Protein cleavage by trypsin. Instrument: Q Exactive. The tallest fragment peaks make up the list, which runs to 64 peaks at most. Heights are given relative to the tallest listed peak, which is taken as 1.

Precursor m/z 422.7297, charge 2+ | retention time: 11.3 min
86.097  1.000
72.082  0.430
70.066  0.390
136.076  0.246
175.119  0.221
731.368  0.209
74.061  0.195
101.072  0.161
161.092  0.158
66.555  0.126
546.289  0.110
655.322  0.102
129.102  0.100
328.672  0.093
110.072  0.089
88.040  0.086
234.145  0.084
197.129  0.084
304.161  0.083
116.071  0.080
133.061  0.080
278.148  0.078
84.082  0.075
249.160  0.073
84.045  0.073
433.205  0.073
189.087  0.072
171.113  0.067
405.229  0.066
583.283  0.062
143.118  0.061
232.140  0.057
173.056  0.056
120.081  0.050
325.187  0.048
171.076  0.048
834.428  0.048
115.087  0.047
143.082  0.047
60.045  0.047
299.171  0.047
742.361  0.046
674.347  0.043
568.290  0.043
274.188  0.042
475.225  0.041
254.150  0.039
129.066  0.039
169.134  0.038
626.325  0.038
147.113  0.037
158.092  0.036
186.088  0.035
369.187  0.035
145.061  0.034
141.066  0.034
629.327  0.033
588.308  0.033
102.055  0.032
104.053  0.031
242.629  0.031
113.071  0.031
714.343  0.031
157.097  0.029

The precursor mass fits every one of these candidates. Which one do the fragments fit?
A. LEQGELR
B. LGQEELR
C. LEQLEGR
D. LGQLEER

It is D, LGQLEER.

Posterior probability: 0.99
Assigned peaks: 175.119: y1; 304.161: y2; 433.205: y3; 546.289: y4; 674.347: y5; 731.368: y6; 171.113: b2; 299.171: b3; 158.092: y1-NH3; 328.672: y5-H2O++; 714.343: y6-NH3; 143.118: a2; 84.045: immonium E-H2O; 86.097: immonium L/I; 101.072: immonium Q; 102.055: immonium E